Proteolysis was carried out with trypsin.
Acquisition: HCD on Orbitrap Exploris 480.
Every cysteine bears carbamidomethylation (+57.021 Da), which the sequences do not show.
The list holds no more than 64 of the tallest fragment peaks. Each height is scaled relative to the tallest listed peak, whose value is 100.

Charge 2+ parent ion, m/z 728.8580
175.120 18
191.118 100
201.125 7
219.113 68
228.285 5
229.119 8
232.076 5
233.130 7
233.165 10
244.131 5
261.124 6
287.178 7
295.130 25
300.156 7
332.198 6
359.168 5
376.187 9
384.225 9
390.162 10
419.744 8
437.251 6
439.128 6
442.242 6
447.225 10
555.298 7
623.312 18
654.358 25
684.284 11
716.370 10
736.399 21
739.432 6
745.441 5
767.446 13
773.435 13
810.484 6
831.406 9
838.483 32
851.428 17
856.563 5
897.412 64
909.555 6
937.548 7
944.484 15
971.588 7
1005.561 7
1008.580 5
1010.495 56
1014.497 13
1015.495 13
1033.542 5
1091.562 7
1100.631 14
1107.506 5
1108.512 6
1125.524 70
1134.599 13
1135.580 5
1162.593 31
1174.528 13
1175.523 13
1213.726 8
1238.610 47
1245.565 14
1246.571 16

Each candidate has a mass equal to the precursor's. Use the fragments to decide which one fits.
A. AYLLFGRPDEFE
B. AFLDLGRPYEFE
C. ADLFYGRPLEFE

Pick B, AFLDLGRPYEFE.

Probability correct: 0.99
Peaks accounted for: 191.118 a2, 1125.524 y9, 219.113 b2, 897.412 y7, 1010.495 y8, 1238.610 y10, 1162.593 b10, 295.130 y2, 773.435 b7, 1134.599 a10, 684.284 y5, 447.225 b4, 376.187 internal FLD, 229.119 internal LD, 201.125 internal LD-CO, 1005.561 a9, 233.130 internal PY-CO, 332.198 b3, 442.242 internal DLGR, 261.124 internal PY, 1108.512 y9-H2O iso1, 1033.542 b9, 745.441 a7, 1107.506 y9-H2O